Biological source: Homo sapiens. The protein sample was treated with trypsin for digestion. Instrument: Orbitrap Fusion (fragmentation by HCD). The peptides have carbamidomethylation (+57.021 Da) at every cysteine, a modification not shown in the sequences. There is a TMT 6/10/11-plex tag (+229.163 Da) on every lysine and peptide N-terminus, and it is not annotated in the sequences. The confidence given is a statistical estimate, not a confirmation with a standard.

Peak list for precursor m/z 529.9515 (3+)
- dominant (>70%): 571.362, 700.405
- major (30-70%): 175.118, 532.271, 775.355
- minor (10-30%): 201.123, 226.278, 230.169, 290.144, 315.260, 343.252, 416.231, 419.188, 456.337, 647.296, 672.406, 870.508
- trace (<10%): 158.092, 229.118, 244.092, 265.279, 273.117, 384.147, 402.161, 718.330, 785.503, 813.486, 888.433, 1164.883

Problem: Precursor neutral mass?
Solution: The calculation (m/z − 1.00728) × 3 returns 1586.833 Da.

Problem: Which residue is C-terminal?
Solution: Residue: arginine (R).

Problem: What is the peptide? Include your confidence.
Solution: ILDEIGADIEDR
Estimated confidence: 0.99

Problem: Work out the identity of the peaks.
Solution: 175.12 [y1] | 290.14 [y2] | 419.19 [y3] | 532.27 [y4] | 647.30 [y5] | 718.33 [y6] | 775.36 [y7] | 888.43 [y8] | 343.25 [b1] | 456.34 [b2] | 571.36 [b3] | 700.41 [b4] | 813.49 [b5] | 870.51 [b6] | 158.09 [y1-17] | 273.12 [y2-17] | 402.16 [y3-17] | 315.26 [a1] | 672.41 [a4] | 201.12 [internal LD-28] | 229.12 [internal LD] | 244.09 [internal GAD] | 230.17 [whole tag]

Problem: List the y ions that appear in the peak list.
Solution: y1, y2, y3, y4, y5, y6, y7 and y8.

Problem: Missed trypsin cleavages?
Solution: No, none.

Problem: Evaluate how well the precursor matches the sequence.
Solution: Theory gives m/z 529.9524; the error is then -1.8 ppm.

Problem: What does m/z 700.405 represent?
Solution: m/z 700.405 is assigned as b4, that is, the first 4 residues (ILDE), charge 1+.